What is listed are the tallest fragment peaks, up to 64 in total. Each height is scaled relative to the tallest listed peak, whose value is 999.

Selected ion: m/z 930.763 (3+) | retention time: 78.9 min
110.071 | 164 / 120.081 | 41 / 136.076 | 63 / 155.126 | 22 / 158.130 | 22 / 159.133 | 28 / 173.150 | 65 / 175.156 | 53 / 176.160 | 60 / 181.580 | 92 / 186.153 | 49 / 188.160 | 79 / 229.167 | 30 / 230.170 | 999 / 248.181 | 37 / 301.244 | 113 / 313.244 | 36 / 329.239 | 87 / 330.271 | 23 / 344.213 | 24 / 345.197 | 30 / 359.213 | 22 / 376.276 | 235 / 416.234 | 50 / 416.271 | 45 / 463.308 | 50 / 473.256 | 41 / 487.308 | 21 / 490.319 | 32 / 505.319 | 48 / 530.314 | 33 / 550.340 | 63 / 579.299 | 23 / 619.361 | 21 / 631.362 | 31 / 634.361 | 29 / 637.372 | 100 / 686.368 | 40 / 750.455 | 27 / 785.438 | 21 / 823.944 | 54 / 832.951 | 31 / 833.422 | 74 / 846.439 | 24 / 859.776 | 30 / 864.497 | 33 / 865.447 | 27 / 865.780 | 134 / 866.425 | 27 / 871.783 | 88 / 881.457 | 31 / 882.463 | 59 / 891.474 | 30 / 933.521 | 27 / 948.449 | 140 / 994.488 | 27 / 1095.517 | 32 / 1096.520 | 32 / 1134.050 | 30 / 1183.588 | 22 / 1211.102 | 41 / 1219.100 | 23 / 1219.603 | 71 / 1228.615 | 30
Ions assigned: 376.276 y_1 +K[TMT6plex], 463.308 y_2 +S, 550.340 y_3 +S, 637.372 y_4 +S, 750.455 y_5 +I, 864.497 y_6 +N, 329.239 b_1 +[TMT6plex]-V, 416.271 b_2 +S, 530.314 b_3 +N, 631.362 b_4 +T, 833.422 b_6 +SD, 948.449 b_7 +D, 1095.517 b_8 +F, 619.361 y_4-H2O, 933.521 y_7-H3PO4, 301.244 a_1, 120.081 imm(F), 230.170 whole tag, 1096.520 b_8 13C
Hits:
1. [TMT6plex]-VSNTSDDFLS[Phospho]RNNS[Phospho]NISSSK[TMT6plex] - 0.99
Modified residues: a TMT 6/10/11-plex tag on the N-terminus, phosphorylation on S10, phosphorylation on S14 and a TMT 6/10/11-plex tag on K20 | Formula: C103[13C]8H184N30[15N]2O47P2 | Monoisotopic mass: 2789.2676 Da | Matched intensity: 52% | Cleavages seen: 13 of 19 | Source protein: Uncharacterized protein (PF3D7_0214800, O96228) | Location: 693-712 | Neutral mass: 2789.267 Da

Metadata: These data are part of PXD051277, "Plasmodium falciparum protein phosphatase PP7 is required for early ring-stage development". The sample is from Plasmodium falciparum 3D7. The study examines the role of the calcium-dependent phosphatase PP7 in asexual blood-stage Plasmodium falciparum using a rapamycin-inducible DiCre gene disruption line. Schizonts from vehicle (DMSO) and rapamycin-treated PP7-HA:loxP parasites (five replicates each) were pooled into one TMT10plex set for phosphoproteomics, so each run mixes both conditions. Recorded for this sample: strain: 3D7 DiCre PP7-HA:loxP; material: schizonts (saponin-lysed parasite pellet); medium: RPMI 1640 with Albumax II in human erythrocytes; extract: SMOAC phosphopeptide enrichment, basic reversed-phase fractionation; tmt channels: vehicle (DMSO) vs rapamycin-induced PP7 disruption, 5 each; fraction: fraction 4. Peptides were generated by digestion with trypsin. Fragment spectra were generated by HCD and measured on Orbitrap Eclipse.